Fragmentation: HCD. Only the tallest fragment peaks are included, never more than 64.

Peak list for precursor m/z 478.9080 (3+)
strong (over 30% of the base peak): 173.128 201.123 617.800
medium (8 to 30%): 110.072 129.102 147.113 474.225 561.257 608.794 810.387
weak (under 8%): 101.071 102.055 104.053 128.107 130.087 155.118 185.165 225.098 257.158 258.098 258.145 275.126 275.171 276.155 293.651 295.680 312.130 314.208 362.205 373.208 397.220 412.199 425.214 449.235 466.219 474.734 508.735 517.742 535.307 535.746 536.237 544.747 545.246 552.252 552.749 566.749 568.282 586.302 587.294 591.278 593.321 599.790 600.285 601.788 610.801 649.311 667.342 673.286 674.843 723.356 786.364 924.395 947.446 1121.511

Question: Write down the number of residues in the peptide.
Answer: 13 residues in total.

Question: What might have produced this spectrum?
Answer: SLLSSHSHHSSQK, very strong

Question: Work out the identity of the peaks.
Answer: imm. Q = 101.071; imm. H = 110.072; y1-H2O = 129.102; y1-NH3 = 130.087; y1 = 147.113; a2 = 173.128; b2 = 201.123; internal-SH = 225.098; y2-H2O = 257.158; y2-NH3 = 258.145; internal-HH = 275.126; y2 = 275.171; y5(2+) = 293.651; internal-SSH = 312.130; b3 = 314.208; y3 = 362.205; y11(3+) = 412.199; b8(2+) = 425.214; y4 = 449.235; y8(2+) = 474.225; y9-H2O(2+) = 508.735; y9(2+) = 517.742; y10-H2O(2+) = 552.252; y10-NH3(2+) = 552.749; y10(2+) = 561.257; y5-H2O = 568.282; y11-H2O(2+) = 608.794; y11(2+) = 617.800; y6 = 723.356; y7 = 810.387; y8 = 947.446; y10 = 1121.511